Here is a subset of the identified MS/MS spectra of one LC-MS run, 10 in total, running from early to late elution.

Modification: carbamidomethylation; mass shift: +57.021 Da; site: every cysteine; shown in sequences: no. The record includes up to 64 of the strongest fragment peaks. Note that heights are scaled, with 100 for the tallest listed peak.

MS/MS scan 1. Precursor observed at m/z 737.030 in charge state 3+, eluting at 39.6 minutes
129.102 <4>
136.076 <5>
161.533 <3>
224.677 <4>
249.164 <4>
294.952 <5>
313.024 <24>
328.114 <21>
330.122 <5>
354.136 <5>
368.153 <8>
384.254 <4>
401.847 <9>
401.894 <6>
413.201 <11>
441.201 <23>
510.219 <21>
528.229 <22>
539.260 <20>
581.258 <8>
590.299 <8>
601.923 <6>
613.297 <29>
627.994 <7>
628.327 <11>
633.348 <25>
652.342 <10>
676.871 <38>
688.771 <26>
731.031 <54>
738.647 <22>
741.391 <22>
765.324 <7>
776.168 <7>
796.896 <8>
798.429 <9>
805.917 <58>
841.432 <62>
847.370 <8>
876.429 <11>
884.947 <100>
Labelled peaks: 741.391 y6; 798.429 y7; 633.348 y11^2+; 676.871 y12^2+; 805.917 y14^2+; 841.432 y15^2+; 884.947 y16^2+; 627.994 y17^3+; 328.114 b3; 441.201 b4; 528.229 b5; 796.896 y14-H2O^2+; 876.429 y16-NH3^2+; 510.219 b5-H2O; 581.258 b6-H2O; 413.201 a4; 731.031 prec-H2O^3+; 628.327 y17^3+ isotope
Possible peptides:
- (-17.03)-QSELSAEESPEKLGTSQLHR, 0.90

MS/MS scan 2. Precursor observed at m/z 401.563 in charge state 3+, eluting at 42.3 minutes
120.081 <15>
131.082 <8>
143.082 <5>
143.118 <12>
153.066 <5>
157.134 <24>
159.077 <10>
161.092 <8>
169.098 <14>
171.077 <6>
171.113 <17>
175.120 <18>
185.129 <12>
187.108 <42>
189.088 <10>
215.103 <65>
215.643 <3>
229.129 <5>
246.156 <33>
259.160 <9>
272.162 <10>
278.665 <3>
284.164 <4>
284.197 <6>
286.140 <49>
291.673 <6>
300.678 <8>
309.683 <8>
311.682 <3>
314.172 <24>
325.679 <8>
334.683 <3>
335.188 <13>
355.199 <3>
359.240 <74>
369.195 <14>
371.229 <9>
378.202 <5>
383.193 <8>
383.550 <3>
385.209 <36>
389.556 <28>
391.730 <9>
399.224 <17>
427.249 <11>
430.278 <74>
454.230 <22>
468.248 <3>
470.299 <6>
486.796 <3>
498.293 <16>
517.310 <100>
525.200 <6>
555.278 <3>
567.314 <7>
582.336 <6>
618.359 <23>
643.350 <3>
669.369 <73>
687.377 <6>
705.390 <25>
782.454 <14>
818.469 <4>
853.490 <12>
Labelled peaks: 175.120 y1; 246.156 y2; 359.240 y3; 430.278 y4; 215.643 y4^2+; 517.310 y5; 259.160 y5^2+; 618.359 y6; 309.683 y6^2+; 705.390 y7; 818.469 y8; 215.103 b2; 314.172 b3; 385.209 b4; 498.293 b5; 229.129 y2-NH3; 300.678 y6-H2O^2+; 687.377 y7-H2O; 567.314 b6-H2O; 187.108 a2; 470.299 a5; 131.082 int. SA-CO; 143.118 int. VA-CO; 157.134 int. AI-CO; 159.077 int. SA; 161.092 int. ST-CO; 171.077 int. ST-H2O; 171.113 int. VA; 185.129 int. AI; 189.088 int. ST; 272.162 int. AIS; 284.197 int. VAI; 286.140 int. DVA; 371.229 int. VAIS; 399.224 int. DVAI
Possible peptides:
- VDVAISTSALAR, 0.99

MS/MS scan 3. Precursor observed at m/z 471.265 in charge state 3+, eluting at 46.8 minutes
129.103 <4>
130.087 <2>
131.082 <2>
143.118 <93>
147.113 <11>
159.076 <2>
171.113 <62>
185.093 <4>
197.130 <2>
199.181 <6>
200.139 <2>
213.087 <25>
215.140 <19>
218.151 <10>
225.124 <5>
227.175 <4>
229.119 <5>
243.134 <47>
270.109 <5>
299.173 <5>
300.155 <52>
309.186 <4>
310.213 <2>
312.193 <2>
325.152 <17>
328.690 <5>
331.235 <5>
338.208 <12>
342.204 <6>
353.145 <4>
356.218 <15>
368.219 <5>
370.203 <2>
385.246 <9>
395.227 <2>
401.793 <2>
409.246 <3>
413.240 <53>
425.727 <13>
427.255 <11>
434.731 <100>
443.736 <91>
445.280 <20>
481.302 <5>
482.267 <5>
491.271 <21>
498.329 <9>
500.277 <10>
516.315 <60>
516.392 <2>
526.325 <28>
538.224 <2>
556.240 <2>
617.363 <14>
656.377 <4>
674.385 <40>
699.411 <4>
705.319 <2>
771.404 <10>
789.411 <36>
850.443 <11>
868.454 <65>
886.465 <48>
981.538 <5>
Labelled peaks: 147.113 y1; 218.151 y2; 331.235 y3; 445.280 y4; 516.315 y5; 617.363 y6; 309.186 y6^2+; 674.385 y7; 789.411 y8; 886.465 y9; 443.736 y9^2+; 500.277 y10^2+; 171.113 b2; 300.155 b3; 413.240 b4; 526.325 b5; 129.103 y1-H2O; 130.087 y1-NH3; 200.139 y2-H2O; 656.377 y7-H2O; 328.690 y7-H2O^2+; 771.404 y8-H2O; 868.454 y9-H2O; 434.731 y9-H2O^2+; 981.538 y10-H2O; 491.271 y10-H2O^2+; 395.227 b4-H2O; 143.118 a2; 385.246 a4; 498.329 a5; 131.082 int. GT-CO; 159.076 int. GT; 185.093 int. PD-CO; 199.181 int. LL-CO; 213.087 int. PD; 215.140 int. EL-CO; 225.124 int. EL-H2O; 227.175 int. LL; 229.119 int. VE; 243.134 int. EL; 270.109 int. PDG; 299.173 int. ANL; 338.208 int. ELL-H2O; 342.204 int. VEL; 356.218 int. ELL; 556.240 int. PDGTAN
Possible peptides:
- AVELLPDGTANLAK, 0.99

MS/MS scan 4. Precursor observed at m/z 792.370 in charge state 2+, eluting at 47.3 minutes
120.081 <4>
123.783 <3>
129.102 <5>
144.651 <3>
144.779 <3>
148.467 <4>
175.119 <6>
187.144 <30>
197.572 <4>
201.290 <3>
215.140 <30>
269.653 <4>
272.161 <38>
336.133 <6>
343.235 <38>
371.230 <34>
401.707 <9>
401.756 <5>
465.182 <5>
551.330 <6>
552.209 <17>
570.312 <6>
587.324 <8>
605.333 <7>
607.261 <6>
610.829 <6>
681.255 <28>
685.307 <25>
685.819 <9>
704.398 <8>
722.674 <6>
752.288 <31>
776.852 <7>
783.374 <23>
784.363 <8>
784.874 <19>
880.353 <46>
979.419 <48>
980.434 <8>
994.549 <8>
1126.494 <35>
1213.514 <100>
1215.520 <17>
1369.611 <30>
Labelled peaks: 175.119 y1; 880.353 y7; 979.419 y8; 1126.494 y9; 1213.514 y10; 607.261 y10^2+; 1369.611 y12; 685.307 y12^2+; 215.140 b2; 272.161 b3; 371.230 b4; 605.333 b6; 704.398 b7; 587.324 b6-H2O; 187.144 a2; 343.235 a4; 783.374 prec-H2O^2+; 120.081 immonium F
Possible peptides:
- TLGVSFVQ(+0.98)AESECR, 0.99

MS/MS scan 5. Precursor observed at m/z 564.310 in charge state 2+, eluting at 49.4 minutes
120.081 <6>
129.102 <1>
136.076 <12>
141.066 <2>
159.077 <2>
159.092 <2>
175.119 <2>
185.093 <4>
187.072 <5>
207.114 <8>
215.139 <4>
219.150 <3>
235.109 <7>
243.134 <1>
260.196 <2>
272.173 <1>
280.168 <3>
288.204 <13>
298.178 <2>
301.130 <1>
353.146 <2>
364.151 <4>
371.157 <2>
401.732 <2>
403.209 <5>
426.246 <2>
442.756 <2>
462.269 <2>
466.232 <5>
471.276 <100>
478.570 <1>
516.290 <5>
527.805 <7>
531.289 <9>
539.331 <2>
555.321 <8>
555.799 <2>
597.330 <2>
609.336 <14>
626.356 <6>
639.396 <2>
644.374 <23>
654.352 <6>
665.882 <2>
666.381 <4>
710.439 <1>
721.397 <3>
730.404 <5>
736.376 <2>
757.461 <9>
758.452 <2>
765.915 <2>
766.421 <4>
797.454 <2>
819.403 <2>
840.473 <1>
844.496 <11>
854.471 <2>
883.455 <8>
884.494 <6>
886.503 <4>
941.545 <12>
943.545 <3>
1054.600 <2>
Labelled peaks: 175.119 y1; 288.204 y2; 531.289 y4; 644.374 y5; 757.461 y6; 844.496 y7; 941.545 y8; 471.276 y8^2+; 187.072 b2; 371.157 b4; 597.330 b6; 462.269 y8-H2O^2+; 353.146 b4-H2O; 466.232 b5-H2O; 159.077 a2; 555.799 prec-NH3^2+; 185.093 int. PS; 280.168 int. PSI-H2O; 298.178 int. PSI; 654.352 int. PSILQN(+0.98)
Possible peptides:
- ADPSILQN(+0.98)LR, 0.85
- ADPSILQ(+0.98)NLR, 0.15

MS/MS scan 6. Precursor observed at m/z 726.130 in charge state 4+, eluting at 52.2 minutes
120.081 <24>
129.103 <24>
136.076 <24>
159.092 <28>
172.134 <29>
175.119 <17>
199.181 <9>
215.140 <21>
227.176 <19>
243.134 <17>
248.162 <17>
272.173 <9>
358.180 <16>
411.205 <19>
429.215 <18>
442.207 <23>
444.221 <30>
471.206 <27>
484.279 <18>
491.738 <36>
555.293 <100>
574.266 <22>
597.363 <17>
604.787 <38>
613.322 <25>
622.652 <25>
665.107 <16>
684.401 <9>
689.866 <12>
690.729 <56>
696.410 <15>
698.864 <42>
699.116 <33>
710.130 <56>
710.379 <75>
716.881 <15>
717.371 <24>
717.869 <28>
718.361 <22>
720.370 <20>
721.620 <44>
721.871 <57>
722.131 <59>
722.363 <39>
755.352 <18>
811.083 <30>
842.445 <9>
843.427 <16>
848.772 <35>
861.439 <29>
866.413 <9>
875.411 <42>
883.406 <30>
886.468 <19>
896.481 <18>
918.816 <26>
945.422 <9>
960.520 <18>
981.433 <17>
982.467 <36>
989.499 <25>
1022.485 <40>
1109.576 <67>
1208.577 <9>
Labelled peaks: 175.119 y1; 982.467 y8; 491.738 y8^2+; 622.652 y16^3+; 811.083 y21^3+; 848.772 y22^3+; 886.468 y23^3+; 665.107 y23^4+; 918.816 y24^3+; 358.180 b3; 896.481 b16^2+; 960.520 b17^2+; 710.130 prec-CH4SO^4+; 721.620 prec-H2O^4+; 721.871 prec-NH3^4+; 136.076 immonium Y; 710.379 prec-CH4SO^4+ isotope
Possible peptides:
- M(+15.99)PLLSLHLDVKENGEVKPYSIEMSR, 0.90

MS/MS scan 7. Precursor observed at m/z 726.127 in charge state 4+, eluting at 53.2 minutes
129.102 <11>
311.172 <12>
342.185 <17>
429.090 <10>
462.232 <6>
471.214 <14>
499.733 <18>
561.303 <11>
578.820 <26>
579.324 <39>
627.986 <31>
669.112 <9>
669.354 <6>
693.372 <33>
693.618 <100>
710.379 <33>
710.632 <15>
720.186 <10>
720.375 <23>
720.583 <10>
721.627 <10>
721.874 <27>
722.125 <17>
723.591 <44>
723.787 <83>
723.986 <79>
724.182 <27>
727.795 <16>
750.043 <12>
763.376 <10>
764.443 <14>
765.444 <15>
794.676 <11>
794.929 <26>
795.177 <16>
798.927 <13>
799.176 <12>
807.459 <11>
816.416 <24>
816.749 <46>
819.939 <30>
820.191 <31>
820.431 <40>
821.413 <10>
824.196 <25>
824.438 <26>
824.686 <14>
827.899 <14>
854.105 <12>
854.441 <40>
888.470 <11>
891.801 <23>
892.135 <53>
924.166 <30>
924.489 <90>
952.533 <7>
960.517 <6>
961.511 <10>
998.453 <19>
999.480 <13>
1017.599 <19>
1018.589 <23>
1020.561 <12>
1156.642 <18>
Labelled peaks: 998.453 y8; 499.733 y8^2+; 763.376 y13^2+; 827.899 y14^2+; 627.986 y16^3+; 816.416 y21^3+; 854.105 y22^3+; 891.801 y23^3+; 924.166 y24^3+; 693.372 y24^4+; 342.185 b3; 1020.561 b9; 888.470 b16^2+; 952.533 b17^2+; 721.627 prec-H2O^4+; 721.874 prec-NH3^4+; 693.618 y24^4+ isotope; 722.125 prec-NH3^4+ isotope; 816.749 y21^3+ isotope; 892.135 y23^3+ isotope
Possible peptides:
- MPLLSLHLDVKENGEVKPYSIEM(+15.99)SR, 0.90

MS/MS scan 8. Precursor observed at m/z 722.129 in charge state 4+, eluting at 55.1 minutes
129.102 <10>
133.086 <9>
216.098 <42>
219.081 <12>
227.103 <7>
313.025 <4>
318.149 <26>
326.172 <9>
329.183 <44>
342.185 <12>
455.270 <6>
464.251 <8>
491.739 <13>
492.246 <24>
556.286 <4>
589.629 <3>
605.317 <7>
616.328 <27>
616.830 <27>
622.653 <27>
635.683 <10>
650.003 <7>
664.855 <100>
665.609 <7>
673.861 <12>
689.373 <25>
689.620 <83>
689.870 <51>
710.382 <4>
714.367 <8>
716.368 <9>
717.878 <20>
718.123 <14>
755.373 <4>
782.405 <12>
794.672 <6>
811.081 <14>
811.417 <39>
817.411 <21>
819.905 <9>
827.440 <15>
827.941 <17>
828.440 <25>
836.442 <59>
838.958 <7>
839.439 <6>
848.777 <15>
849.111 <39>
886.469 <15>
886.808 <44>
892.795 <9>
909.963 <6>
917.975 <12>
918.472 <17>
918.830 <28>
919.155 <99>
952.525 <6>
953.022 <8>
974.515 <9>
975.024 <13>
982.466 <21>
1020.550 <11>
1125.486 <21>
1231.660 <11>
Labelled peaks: 982.466 y8; 491.739 y8^2+; 605.317 y10^2+; 755.373 y13^2+; 589.629 y15^3+; 622.653 y16^3+; 811.081 y21^3+; 848.777 y22^3+; 886.469 y23^3+; 918.830 y24^3+; 342.185 b3; 455.270 b4; 1020.550 b9; 952.525 b17^2+; 717.878 prec-NH3^4+; 718.123 prec-NH3^4+ isotope; 811.417 y21^3+ isotope; 849.111 y22^3+ isotope; 886.808 y23^3+ isotope; 953.022 b17^2+ isotope
Possible peptides:
- MPLLSLHLDVKENGEVKPYSIEMSR, 0.90

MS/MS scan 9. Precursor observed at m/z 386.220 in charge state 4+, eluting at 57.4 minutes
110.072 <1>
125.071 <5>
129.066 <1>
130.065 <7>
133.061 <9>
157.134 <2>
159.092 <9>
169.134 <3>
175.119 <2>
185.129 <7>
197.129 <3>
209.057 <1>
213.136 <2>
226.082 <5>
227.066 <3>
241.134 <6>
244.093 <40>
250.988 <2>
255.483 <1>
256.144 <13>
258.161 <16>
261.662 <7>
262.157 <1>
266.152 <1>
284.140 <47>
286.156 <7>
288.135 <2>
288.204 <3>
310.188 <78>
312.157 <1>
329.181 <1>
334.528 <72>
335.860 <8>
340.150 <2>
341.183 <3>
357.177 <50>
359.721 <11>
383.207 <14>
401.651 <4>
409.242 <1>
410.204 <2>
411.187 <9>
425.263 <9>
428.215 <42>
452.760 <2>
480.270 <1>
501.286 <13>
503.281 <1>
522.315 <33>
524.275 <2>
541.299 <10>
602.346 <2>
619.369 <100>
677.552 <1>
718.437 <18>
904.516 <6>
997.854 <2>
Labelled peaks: 175.119 y1; 288.204 y2; 425.263 y3; 213.136 y3^2+; 522.315 y4; 261.662 y4^2+; 619.369 y5; 310.188 y5^2+; 718.437 y6; 359.721 y6^2+; 904.516 y7; 452.760 y7^2+; 501.286 y8^2+; 334.528 y8^3+; 244.093 b2; 357.177 b3; 428.215 b4; 541.299 b5; 602.346 y5-NH3; 226.082 b2-H2O; 227.066 b2-NH3; 340.150 b3-NH3; 410.204 b4-H2O; 411.187 b4-NH3; 524.275 b5-NH3; 329.181 a3; 157.134 int. LA-CO; 169.134 int. VP-CO; 185.129 int. LA; 197.129 int. VP; 256.144 int. PW-CO; 258.161 int. WV-CO; 284.140 int. PW; 286.156 int. WV; 383.207 int. PWV; 110.072 immonium H; 159.092 immonium W
Possible peptides:
- DQLALPWVPPHLR, 0.99

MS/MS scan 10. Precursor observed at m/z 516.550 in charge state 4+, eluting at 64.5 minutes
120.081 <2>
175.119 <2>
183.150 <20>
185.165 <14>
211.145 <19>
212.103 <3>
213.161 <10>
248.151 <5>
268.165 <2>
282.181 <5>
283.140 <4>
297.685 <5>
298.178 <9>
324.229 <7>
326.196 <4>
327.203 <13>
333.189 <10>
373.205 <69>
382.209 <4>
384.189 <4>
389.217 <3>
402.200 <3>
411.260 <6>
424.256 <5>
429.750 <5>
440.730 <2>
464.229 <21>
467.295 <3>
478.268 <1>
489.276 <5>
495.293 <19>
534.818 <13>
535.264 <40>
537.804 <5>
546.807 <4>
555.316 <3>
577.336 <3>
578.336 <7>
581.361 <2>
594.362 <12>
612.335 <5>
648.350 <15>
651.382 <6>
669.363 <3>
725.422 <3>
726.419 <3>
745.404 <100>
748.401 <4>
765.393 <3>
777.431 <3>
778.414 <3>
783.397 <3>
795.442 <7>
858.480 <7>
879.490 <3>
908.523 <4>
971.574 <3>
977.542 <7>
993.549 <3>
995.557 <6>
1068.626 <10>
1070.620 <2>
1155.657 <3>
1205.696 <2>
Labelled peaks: 175.119 y1; 333.189 y3; 464.229 y4; 535.264 y5; 648.350 y6; 745.404 y7; 373.205 y7^2+; 858.480 y8; 429.750 y8^2+; 971.574 y9; 1068.626 y10; 534.818 y10^2+; 1155.657 y11; 578.336 y11^2+; 213.161 b2; 327.203 b3; 424.256 b4; 495.293 b5; 594.362 b6; 651.382 b7; 795.442 b9; 908.523 b10; 995.557 b11; 1205.696 b13; 478.268 b5-NH3; 577.336 b6-NH3; 777.431 b9-H2O; 778.414 b9-NH3; 977.542 b11-H2O; 185.165 a2; 467.295 a5; 183.150 int. PL-CO; 211.145 int. PL; 212.103 int. NP; 268.165 int. PAV; 282.181 int. PLA; 283.140 int. NPA; 298.178 int. LSP; 324.229 int. PLL; 382.209 int. NPAV; 411.260 int. LSPL
Possible peptides:
- VINPAVGSGLSPLLPLAMSAR, 0.99

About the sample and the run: The sample material stems from Homo sapiens. Digestion enzyme: trypsin. Precursors were fragmented using HCD.